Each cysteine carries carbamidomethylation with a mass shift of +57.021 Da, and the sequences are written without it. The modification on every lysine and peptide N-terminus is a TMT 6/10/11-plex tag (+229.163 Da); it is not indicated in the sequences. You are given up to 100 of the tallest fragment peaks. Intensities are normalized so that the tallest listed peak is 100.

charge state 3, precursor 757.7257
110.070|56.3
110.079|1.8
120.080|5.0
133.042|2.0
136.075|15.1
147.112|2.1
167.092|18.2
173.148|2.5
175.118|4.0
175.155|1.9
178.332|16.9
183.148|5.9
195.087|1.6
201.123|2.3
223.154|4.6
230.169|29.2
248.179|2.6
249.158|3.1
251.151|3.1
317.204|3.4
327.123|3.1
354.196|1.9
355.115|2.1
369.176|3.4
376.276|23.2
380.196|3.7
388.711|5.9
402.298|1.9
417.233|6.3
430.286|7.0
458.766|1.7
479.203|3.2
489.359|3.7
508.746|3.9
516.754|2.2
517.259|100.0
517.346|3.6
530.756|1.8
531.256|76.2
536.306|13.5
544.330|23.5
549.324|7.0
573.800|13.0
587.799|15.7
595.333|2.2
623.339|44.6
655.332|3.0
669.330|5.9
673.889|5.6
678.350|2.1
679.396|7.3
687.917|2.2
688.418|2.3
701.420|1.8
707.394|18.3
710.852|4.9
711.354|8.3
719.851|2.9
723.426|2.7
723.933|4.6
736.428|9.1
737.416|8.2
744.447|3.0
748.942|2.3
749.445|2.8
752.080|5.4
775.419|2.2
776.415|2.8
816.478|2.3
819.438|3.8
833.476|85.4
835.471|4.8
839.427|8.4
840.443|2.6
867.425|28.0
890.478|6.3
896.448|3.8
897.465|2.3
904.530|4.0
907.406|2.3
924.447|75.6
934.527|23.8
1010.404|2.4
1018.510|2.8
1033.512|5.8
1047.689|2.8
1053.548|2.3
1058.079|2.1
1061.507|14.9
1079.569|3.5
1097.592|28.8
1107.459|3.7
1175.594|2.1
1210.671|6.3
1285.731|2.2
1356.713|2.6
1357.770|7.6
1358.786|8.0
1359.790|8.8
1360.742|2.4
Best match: SLNYCGHIYTPISCK
Confidence: very strong
Calculated mass: 2270.1593 Da
Explained intensity: 66%
Cleavages seen: 14 of 14
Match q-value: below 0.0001
Taxon: Homo sapiens
Peak annotations:
833.48 y5
531.26 b7^2
924.45 b6
110.07 immonium H
623.34 y3
230.17 whole tag
1097.59 y7
867.43 b5
934.53 y6
544.33 b3
376.28 y1
707.39 b4
167.09 int. GH-CO
587.80 b8^2
136.08 immonium Y
1061.51 b7
536.31 y2
736.43 y4
839.43 a5
711.35 b10-H2O^2+i
679.40 a4
430.29 b2
1210.67 y8
669.33 b9^2
1033.51 a7
710.85 b10-H2O^2
223.15 int. HI-CO
896.45 a6
1079.57 y7-H2O
317.20 b1
251.15 int. HI
719.85 b10^2
201.12 int. IS
133.04 immonium C(cam)
458.77 y6-H2O^2
195.09 int. GH

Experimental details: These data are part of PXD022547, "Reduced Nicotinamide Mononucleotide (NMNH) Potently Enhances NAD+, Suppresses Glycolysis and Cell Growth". The sample originates from Homo sapiens. The sample: material: cultured cells. Digest: trypsin. Acquisition details: instrument Orbitrap Fusion Lumos, fragmentation HCD.